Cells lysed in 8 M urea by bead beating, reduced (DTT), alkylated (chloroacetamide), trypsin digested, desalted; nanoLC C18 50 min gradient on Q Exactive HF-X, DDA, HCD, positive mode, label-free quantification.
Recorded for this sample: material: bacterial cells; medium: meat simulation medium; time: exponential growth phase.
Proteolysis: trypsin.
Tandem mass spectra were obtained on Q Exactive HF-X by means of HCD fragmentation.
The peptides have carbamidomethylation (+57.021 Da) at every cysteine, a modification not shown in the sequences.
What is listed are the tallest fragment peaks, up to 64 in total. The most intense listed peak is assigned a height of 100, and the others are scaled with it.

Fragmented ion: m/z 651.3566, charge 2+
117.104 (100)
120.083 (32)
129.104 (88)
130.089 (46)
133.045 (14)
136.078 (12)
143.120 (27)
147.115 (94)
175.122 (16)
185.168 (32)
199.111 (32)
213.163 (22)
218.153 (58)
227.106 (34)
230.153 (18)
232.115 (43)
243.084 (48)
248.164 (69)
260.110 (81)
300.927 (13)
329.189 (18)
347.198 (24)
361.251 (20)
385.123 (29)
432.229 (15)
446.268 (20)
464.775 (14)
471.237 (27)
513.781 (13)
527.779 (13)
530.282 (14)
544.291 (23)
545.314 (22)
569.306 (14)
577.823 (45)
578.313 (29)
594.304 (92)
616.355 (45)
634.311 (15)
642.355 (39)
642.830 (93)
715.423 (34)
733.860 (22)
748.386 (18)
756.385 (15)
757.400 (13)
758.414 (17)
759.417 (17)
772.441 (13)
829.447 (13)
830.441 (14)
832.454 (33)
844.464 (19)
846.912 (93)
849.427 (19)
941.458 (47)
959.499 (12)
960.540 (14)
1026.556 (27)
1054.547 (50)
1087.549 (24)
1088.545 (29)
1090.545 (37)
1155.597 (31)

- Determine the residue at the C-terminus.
  K, lysine.

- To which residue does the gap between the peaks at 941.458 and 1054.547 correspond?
  With a residue mass of 113.084, leucine or isoleucine (L/I) matches the gap of 113.089.

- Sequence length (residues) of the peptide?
  11 residues.

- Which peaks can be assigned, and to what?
  120.083 (Imm-F) | 129.104 (y1-H2O) | 130.089 (y1-NH3) | 147.115 (y1) | 230.153 (y2-H2O) | 248.164 (y2) | 329.189 (y6-H2O++) | 361.251 (y3) | 464.775 (y8++) | 471.237 (b8++) | 527.779 (b9++) | 530.282 (b4) | 569.306 (y10-NH3++) | 577.823 (y10++) | 642.355 (precursor-H2O++) | 756.385 (b6) | 941.458 (b8) | 1026.556 (a9) | 1054.547 (b9) | 1155.597 (b10)

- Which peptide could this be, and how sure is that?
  {"FPERPEGQLTK": 0.99}
Apparently also in the isolation window: QSNEEVALQER (2+, m/z 651.83): 175.122 (y1) | 432.229 (y3) | 545.314 (y4) | 616.355 (y5) | 715.423 (y6) | 844.464 (y7) | 1087.549 (y9)